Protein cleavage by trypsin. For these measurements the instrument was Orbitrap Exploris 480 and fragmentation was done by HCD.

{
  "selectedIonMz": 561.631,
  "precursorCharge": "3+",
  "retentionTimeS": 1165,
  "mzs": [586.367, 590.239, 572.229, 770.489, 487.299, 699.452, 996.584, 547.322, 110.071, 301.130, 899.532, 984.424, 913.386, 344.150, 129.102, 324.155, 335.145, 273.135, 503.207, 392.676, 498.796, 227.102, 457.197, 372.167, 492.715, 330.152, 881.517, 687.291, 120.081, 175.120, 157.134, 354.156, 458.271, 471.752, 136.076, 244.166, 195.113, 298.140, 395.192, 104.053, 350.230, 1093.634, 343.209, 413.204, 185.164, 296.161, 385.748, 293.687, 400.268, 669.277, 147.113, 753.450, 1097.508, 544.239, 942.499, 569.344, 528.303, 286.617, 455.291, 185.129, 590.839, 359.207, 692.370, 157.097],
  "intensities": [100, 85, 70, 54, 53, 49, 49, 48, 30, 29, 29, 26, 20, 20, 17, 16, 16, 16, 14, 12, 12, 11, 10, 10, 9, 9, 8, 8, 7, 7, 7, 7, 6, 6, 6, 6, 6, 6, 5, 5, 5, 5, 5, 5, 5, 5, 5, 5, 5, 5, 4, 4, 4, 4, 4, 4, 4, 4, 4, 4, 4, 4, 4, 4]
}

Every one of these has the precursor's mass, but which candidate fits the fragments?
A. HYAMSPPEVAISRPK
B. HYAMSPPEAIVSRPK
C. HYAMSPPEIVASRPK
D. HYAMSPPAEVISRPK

B; HYAMSPPEAIVSRPK. b and y ions with a match: 21 for A, 28 for B, 21 for C and 21 for D.

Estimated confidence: confident
Ion assignments:
* 104.053 = Imm-M
* 110.071 = Imm-H
* 129.102 = y1-H2O
* 136.076 = Imm-Y
* 147.113 = y1
* 157.134 = internal-AI-CO
* 185.129 = internal-AI
* 195.113 = internal-PP
* 227.102 = internal-PE
* 244.166 = y2
* 273.135 = a2
* 286.617 = b5-H2O^2+
* 293.687 = y5^2+
* 298.140 = internal-PEA
* 301.130 = b2
* 324.155 = internal-PPE
* 335.145 = b6-H2O^2+
* 343.209 = internal-VSR
* 344.150 = b6^2+
* 350.230 = y6^2+
* 354.156 = b3-H2O
* 372.167 = b3
* 385.748 = y7^2+
* 392.676 = b7^2+
* 395.192 = internal-PPEA
* 400.268 = y3
* 457.197 = b8^2+
* 487.299 = y4
* 492.715 = b9^2+
* 498.796 = y9^2+
* 503.207 = b4
* 547.322 = y10^2+
* 569.344 = y5-NH3
* 572.229 = b5-H2O
* 586.367 = y5
* 590.239 = b5
* 590.839 = y11^2+
* 669.277 = b6-H2O
* 687.291 = b6
* 699.452 = y6
* 770.489 = y7
* 881.517 = y8-H2O
* 899.532 = y8
* 913.386 = b8
* 984.424 = b9
* 996.584 = y9
* 1093.634 = y10
* 1097.508 = b10